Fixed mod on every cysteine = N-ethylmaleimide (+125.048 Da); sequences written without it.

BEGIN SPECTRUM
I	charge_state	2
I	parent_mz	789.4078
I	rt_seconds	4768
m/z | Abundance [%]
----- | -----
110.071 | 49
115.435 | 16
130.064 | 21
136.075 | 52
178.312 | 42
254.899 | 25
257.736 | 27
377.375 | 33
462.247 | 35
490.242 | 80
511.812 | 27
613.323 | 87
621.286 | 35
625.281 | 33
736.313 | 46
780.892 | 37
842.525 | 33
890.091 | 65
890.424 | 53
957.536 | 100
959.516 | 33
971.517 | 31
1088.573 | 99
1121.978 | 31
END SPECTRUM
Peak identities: 957.536 y8, 1088.573 y9, 613.323 y10++, 490.242 b4, 110.071 imm H, 736.313 b6, 780.892 precursor-NH3++, 462.247 a4, 621.286 b5, 842.525 y7
Interpretation: [-17.0265]-QLQHMDLVNEVIR
Posterior probability: 0.90
Modified residues: cyclisation to pyroglutamate on the N-terminus
Backbone bonds with an ion: 4 of 12
Measured neutral mass: 1576.801 Da
Order not shown by the fragments: Q1-Q3, L7-R13

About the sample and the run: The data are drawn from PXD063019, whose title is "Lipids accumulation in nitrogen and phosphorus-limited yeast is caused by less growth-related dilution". Species listed for the study: Yarrowia lipolytica and Rhodotorula toruloides. Peptides were produced with trypsin as the protease. Fragmentation was done with HCD.